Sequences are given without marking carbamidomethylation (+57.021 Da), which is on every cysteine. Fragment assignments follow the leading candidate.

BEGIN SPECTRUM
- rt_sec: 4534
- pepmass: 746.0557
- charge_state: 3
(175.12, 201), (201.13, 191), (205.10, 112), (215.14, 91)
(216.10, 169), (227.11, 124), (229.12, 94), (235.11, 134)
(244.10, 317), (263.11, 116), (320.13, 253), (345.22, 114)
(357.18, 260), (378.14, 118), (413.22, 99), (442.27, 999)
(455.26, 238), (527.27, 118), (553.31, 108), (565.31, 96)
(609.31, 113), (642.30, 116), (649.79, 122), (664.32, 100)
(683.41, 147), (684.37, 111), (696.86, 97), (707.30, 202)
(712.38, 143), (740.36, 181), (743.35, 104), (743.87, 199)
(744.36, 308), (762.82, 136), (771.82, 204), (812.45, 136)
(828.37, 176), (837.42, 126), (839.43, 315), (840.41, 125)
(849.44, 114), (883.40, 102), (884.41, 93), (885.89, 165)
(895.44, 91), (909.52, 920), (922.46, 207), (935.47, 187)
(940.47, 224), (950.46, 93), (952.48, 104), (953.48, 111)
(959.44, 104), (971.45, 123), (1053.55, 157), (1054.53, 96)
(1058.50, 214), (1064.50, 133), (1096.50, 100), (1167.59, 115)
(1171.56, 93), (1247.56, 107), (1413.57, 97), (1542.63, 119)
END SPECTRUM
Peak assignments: y3 at 345.22 | y4 at 442.27 | y6 at 683.41 | y7 at 812.45 | y8 at 909.52 | y8(2+) at 455.26 | y18(2+) at 1054.53 | b5 at 609.31 | b6 at 740.36 | b7 at 839.43 | b8 at 940.47 | b9 at 1053.55 | b9(2+) at 527.27 | b10 at 1167.59 | b11(2+) at 664.32 | y5-NH3 at 553.31 | b8-H2O at 922.46
First choice: KFTTMMVTLNCPELQPPTK [confident, 99%]
Elemental formula: C98H162N24O29S3
Cleavages seen: 12 of 18
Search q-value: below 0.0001
Protein: Gremlin-1 (GREM1, O60565)
Position in protein: 148-166
Measured neutral mass: 2235.145 Da
Order not shown by the fragments: F2-M5, L14-Q15, P17-K19

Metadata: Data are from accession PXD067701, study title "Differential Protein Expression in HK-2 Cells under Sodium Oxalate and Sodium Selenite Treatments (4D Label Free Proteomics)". Organism: Homo sapiens. Sample details: strain: HK-2; material: cells; treatment: sodium oxalate. The enzyme used for digestion was trypsin. Fragment spectra were generated by HCD and measured on Q Exactive.